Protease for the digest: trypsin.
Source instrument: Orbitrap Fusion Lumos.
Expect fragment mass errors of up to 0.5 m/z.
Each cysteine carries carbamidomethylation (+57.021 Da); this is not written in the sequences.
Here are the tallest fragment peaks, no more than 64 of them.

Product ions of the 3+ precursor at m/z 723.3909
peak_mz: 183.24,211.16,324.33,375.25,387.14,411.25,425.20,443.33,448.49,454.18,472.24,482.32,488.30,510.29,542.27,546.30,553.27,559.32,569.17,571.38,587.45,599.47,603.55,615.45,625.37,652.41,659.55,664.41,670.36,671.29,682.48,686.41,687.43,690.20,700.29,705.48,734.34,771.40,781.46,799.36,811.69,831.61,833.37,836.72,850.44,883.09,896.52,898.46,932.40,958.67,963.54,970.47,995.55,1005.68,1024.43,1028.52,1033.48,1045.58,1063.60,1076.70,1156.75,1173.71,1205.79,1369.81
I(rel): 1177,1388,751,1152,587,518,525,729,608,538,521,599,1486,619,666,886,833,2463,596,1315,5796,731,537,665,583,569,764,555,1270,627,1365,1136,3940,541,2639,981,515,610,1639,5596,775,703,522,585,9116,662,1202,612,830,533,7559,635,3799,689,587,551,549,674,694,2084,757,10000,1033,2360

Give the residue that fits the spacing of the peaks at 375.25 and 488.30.
They sit 113.05 apart, and that matches leucine or isoleucine (L/I) (residue mass 113.08).

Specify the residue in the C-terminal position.
Residue: arginine (R).

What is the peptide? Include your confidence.
EALEQEVPVPIIYQALAER
Posterior probability: 99%
Runners-up: none

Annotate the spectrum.
y3 +AER at 375.25; y4 +L at 488.30; y5 +A at 559.32; y6 +Q at 687.43; y7 +Y at 850.44; y8 +I at 963.54; y8^2+ at 482.32; y9 +I at 1076.70; y10 +P at 1173.71; y10^2+ at 587.45; y12 +PV at 1369.81; b4 at 443.33; b5 +Q at 571.38; b6 +E at 700.29; b8 +VP at 896.52; b9 +V at 995.55; b11 +PI at 1205.79; b11^2+ at 603.55; y5-17 at 542.27; y6-17 at 670.36; y7-17 at 833.37; b4-18 at 425.20; b5-18 at 553.27; b7-18 at 781.46; a7 at 771.40; b7 or y14^2+ at 799.36; y6-17 iso1 at 671.29

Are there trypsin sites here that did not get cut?
Missed sites: 0.

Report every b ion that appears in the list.
b4, b5, b6, b8, b9 and b11.